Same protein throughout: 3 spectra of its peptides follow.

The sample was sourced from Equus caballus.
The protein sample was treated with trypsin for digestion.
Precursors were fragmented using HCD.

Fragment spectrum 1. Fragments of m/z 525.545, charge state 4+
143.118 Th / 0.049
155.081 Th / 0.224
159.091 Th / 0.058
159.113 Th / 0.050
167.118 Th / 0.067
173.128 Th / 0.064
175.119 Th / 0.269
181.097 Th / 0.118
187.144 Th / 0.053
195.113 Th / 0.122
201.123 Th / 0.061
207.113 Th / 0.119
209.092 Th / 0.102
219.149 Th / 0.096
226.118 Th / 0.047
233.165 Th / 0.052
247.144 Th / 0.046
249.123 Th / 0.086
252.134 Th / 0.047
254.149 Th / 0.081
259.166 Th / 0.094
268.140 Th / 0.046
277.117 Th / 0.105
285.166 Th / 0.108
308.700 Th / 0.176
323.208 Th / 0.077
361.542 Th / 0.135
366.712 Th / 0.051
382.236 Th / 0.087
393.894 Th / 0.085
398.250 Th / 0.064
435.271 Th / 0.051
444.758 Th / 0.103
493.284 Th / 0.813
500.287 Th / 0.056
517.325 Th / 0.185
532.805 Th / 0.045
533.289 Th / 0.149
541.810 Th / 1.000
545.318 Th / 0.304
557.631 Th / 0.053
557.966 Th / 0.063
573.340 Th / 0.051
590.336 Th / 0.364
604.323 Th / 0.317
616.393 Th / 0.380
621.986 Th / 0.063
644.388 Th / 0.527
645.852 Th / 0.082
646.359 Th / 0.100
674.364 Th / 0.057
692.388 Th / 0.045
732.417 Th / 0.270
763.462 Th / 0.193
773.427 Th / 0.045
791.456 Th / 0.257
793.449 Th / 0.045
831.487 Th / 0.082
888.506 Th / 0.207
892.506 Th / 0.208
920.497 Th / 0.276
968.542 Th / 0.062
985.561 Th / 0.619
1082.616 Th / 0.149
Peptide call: AGRIFVFEPPPGVKANMLR
Certainty: 99%
Fragment ions: int PG 155.08; int PP-28 167.12; y1 175.12; int PP 195.11; int FV-28 219.15; int FV 247.14; int FE-28 249.12; int PPG 252.13; int PGV 254.15; b3-17 268.14; int FE 277.12; b3 285.17; y10^3 361.54; y6^2 366.71; y11^3 393.89; b4 398.25; y8^2 444.76; y9^2 493.28; a5 517.33; y4 533.29; y10^2 541.81; b5 545.32; y11^2 590.34; y5 604.32; a6 616.39; b6 644.39; y12-18^2 645.85; y12-18^2 13C 646.36; y6 732.42; a7 763.46; b7 791.46; y7 831.49; y8 888.51; a8 892.51; b8 920.50; y9-17 968.54; y9 985.56; y10 1082.62

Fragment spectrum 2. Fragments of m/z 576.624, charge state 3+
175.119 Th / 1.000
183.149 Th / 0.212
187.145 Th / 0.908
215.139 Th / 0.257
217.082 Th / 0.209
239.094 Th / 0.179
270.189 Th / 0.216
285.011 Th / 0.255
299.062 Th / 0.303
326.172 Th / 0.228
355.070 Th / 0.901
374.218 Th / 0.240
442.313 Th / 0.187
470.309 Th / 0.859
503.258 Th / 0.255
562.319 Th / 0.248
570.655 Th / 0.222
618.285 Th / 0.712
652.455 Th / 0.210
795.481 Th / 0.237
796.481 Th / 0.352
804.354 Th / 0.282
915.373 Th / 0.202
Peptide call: LRSIPLDEGEDEAQR
Certainty: 99%
Fragment ions: y1 175.12; b2 270.19; int PLD 326.17; y3 374.22; a4 442.31; b4 470.31; y4 503.26; y5 618.29; b7 795.48; y7 804.35; y8-18 915.37

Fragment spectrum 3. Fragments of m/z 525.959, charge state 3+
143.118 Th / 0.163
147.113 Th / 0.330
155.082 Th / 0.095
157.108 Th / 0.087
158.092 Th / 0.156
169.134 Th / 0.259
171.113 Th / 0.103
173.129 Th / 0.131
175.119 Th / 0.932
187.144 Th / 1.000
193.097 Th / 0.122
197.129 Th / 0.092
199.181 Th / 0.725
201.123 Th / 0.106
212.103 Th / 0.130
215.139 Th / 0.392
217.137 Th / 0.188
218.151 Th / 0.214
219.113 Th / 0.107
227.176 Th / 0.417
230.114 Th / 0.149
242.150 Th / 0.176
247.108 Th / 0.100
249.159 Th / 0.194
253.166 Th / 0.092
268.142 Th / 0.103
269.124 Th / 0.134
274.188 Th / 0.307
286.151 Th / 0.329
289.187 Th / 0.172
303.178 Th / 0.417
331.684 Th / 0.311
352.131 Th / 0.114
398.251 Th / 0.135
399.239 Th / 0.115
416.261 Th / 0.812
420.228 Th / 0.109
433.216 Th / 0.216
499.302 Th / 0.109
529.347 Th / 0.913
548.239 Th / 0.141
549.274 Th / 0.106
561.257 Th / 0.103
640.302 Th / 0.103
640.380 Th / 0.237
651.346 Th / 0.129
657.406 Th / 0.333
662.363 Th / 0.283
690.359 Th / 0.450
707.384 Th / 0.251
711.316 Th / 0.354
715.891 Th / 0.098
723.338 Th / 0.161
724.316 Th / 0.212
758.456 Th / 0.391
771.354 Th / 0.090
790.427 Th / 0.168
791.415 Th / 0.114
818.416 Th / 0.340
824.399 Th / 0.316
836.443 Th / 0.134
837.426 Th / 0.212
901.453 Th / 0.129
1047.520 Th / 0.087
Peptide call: GAIREYQTQLIQR
Certainty: 99%
Fragment ions: y1-18 157.11; y1-17 158.09; y1 175.12; b3 242.15; y2-17 286.15; y2 303.18; b4 398.25; y3-17 399.24; y3 416.26; y4 529.35; y5-17 640.38; y5 657.41; a6 662.36; b6 690.36; y11-17^2 715.89; y6 758.46; a7 790.43; b7 818.42; b8-18 901.45; b9 1047.52

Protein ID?
Cytoplasmic dynein 1 heavy chain 1 (DYNC1H1, A0A9L0TRH1).